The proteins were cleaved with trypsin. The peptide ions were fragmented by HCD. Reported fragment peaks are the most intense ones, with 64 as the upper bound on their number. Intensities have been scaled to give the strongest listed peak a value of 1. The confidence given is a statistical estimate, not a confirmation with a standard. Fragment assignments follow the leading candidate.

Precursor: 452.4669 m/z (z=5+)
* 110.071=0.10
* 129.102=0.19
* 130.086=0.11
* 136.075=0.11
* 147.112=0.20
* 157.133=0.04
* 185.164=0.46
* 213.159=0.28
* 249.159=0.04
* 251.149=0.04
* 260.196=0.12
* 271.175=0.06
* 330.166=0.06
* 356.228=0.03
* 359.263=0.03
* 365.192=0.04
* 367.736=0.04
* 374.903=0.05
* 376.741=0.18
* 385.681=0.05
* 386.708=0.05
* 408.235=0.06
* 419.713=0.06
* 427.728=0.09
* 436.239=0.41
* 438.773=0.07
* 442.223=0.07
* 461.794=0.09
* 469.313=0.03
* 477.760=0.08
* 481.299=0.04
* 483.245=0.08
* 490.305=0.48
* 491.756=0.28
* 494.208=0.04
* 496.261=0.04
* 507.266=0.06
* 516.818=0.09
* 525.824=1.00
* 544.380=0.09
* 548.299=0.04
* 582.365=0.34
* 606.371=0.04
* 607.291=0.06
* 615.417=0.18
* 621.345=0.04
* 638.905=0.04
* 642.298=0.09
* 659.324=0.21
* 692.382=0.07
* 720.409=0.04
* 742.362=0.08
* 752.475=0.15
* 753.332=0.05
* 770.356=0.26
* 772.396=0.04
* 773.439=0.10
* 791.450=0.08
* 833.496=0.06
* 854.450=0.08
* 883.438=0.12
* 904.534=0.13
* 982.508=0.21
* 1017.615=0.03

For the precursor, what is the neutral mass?
It comes to 2257.298 Da, via (m/z − 1.00728) × 5.

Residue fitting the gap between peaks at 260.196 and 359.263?
The match is valine (V): gap 99.067, residue mass 99.068.

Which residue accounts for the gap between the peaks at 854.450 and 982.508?
The interval measures 128.058 and matches glutamine (Q), residue mass 128.059.

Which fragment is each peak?
- y(1), 147.112
- y(2), 260.196
- y(3), 359.263
- y(5), 544.380
- y(6), 615.417
- y(7), 752.475
- y(7)(2+), 376.741
- y(9)(2+), 461.794
- y(10)(2+), 490.305
- y(11)(2+), 525.824
- y(12)(2+), 582.365
- y(13)(2+), 638.905
- b(2), 213.159
- b(7), 854.450
- b(7)(2+), 427.728
- b(8), 982.508
- b(8)(2+), 491.756
- b(9)(2+), 548.299
- y(1)-H2O, 129.102
- y(1)-NH3, 130.086
- b(8)-NH3(2+), 483.245
- a(2), 185.164
- int(LH), 251.149
- int(AGKV), 356.228
- int(LHN), 365.192
- int(HNNQ), 494.208
- Imm-H, 110.071
- Imm-Y, 136.075

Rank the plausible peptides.
* VLYLHNNQLLAGGLHAGKVIK - firm

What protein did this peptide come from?
Interleukin-36 receptor antagonist protein (IL36RN, Q9UBH0), residues 18 to 38.

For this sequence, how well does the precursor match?
The m/z calculates to 452.4685, so the error is -3.4 ppm.